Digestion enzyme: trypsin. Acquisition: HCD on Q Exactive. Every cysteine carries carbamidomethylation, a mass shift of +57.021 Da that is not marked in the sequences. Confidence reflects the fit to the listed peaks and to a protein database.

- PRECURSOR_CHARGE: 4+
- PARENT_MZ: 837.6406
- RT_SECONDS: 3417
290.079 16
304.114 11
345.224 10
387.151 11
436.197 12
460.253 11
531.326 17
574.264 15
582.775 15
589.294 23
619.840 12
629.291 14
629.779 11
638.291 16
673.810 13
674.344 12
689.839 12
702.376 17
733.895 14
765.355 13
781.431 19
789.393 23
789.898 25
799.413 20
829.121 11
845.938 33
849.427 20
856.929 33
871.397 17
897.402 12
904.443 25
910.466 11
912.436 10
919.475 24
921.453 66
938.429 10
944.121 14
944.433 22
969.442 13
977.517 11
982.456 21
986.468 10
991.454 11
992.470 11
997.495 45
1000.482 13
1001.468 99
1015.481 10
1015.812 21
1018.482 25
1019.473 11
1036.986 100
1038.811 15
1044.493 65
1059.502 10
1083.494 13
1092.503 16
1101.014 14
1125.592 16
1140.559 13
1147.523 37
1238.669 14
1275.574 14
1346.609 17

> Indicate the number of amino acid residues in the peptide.
29 residues in total.

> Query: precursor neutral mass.
Evaluating 4 × (m/z − 1.00728) gives 3346.533 Da.

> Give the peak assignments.
531.326 is y5 | 910.466 is y8 | 997.495 is y9 | 1125.592 is y10 | 1238.669 is y11 | 619.840 is y11 2+ | 733.895 is y13 2+ | 799.413 is y14 2+ | 856.929 is y15 2+ | 921.453 is y16 2+ | 1001.468 is y17 2+ | 1036.986 is y18 2+ | 1101.014 is y19 2+ | 1015.481 is y26 3+ | 1044.493 is y27 3+ | 304.114 is b3 | 674.344 is b6 | 904.443 is b8 | 1018.482 is b9 | 1147.523 is b10 | 574.264 is b10 2+ | 1275.574 is b11 | 638.291 is b11 2+ | 1346.609 is b12 | 673.810 is b12 2+ | 912.436 is y16-H2O 2+ | 992.470 is y17-H2O 2+ | 1092.503 is y19-NH3 2+ | 387.151 is b4-H2O | 629.291 is b11-H2O 2+ | 629.779 is b11-NH3 2+ | 290.079 is CE internal | 1015.812 is y26 3+ 13C

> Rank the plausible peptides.
1. TDSTIRTENEQACEDMDILKSESYGTVVR, 0.99

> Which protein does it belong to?
Zinc finger protein 7 (ZNF7, P17097), residues 82 to 110.

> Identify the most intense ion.
The peak at m/z 1036.986 comes from y18 2+, that is, the last 18 residues (ACEDMDILKSESYGTVVR), charge 2+.

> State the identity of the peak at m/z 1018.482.
Assignment for m/z 1018.482: b9, i.e. the first 9 residues (TDSTIRTEN), charge 1+.

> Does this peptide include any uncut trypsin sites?
After R6 and K20; 2 in total.